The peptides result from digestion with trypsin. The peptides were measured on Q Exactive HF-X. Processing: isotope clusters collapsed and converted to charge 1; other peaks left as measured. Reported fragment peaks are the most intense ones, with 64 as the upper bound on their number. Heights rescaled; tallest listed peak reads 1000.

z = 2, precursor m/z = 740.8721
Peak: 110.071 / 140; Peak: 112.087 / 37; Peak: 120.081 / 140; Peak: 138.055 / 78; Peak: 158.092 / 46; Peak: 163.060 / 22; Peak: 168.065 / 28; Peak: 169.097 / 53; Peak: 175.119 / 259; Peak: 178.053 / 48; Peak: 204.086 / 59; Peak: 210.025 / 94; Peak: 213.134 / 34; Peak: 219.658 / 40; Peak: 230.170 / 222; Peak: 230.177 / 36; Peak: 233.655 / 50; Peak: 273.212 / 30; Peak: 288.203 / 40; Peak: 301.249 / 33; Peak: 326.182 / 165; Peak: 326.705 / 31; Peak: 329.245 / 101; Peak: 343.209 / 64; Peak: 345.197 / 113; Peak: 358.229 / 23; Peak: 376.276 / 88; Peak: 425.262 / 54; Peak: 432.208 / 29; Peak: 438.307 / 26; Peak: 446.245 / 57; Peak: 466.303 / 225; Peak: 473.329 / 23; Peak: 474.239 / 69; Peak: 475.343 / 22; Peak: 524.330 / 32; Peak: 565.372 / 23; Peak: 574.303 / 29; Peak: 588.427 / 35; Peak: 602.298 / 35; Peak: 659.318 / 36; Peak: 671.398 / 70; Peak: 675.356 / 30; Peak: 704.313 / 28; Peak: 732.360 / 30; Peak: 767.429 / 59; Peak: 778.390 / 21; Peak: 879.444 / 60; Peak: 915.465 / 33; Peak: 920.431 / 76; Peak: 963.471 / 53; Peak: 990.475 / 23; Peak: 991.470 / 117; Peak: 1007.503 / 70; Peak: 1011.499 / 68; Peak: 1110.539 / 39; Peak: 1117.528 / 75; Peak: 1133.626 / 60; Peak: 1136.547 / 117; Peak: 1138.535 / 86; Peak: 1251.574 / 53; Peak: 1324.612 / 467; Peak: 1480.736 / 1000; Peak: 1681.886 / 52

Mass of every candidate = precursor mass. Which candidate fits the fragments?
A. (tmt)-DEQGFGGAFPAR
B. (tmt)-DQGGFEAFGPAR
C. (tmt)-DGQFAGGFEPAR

Option: A; peptide: (tmt)-DEQGFGGAFPAR. The matched b and y ions number 13 for A, 5 for B and 5 for C.

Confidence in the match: 0.99
Marked peaks:
112.087 Imm-R-NH3
120.081 Imm-F
158.092 y1-NH3
175.119 y1
230.170 tag ion
326.182 y3-NH3
343.209 y3
345.197 b1
446.245 a2
474.239 b2
574.303 a3
602.298 b3
659.318 b4
675.356 y7
732.360 p-NH3++
879.444 y9
920.431 b7
963.471 a8
990.475 y10-NH3
991.470 b8
1007.503 y10
1110.539 a9
1136.547 y11
1138.535 b9
1480.736 p